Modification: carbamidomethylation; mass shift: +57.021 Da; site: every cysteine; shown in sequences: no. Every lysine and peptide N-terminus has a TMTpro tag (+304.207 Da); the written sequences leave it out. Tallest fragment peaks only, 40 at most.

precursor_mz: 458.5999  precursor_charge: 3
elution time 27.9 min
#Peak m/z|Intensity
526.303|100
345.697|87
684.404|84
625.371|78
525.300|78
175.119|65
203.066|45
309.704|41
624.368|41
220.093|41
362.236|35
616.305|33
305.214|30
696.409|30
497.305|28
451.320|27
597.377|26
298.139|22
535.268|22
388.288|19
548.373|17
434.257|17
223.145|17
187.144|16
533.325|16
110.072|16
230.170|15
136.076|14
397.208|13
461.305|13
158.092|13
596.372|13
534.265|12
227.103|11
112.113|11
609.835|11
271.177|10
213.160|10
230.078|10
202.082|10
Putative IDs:
1) RNDPEAVIR (prob. 90%)
Modified residues: only the fixed ones
Precursor mass error: +2.3 ppm
Explained intensity: 27%
Bonds covered: 2 of 8
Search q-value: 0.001
Observed mass: 1372.778 Da
Residues whose order the peaks leave open: R1-D3, P4-I8
Ions assigned:
ion	m/z
y1-17	158.09
y1	175.12
y2-17	271.18
PEA internal	298.14
tag ion	305.21
b3(2+)	345.70
PEAV internal	397.21
y6	684.40

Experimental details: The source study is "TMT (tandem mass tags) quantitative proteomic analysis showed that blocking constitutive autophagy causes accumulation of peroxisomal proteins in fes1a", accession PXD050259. Biological source: Arabidopsis thaliana. Conditions of this sample: material: seedlings; medium: MS solid medium. Enzyme used for proteolysis: trypsin. Recorded with HCD fragmentation (instrument: Q Exactive HF).